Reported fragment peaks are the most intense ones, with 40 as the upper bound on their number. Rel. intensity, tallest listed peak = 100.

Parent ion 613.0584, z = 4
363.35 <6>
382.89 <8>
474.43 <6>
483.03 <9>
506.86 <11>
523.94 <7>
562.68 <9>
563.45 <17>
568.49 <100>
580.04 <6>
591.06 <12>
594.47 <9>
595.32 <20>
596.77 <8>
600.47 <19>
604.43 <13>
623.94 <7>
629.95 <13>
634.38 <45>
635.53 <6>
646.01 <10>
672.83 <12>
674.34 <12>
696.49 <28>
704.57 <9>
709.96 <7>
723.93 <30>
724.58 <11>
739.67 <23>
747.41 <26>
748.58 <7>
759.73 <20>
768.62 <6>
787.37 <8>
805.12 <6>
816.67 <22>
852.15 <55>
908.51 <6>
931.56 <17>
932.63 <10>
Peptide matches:
#1 GAGVHHVAFAVEDGVANALAEAESK | 99%
Modified residues: none
Chemical formula: C106H165N31O36
Calculated monoisotopic mass: 2448.2034 Da
Matched intensity: 63%
Bonds covered: 13 of 24
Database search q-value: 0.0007
Identified fragments:
363.35 y3
474.43 b10 2+
506.86 b16 3+
523.94 b11 2+
563.45 y5
568.49 b18 3+
634.38 y6
635.53 y6 M+1
646.01 b13 2+
674.34 b14 2+
723.93 b15 2+
739.67 b23 3+
747.41 y7
748.58 y7 M+1
759.73 b16 2+
787.37 y16 2+
816.67 b17 2+
852.15 b18 2+
908.51 b19 2+

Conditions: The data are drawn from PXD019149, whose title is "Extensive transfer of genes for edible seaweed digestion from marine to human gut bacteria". Derived from Bacteroides thetaiotaomicron. Conditions of this sample: strain: 3731. The enzyme used for digestion was trypsin. Which instrument and fragmentation? LTQ Orbitrap Classic and CID. The fragment scans are low resolution (about ±0.5 m/z).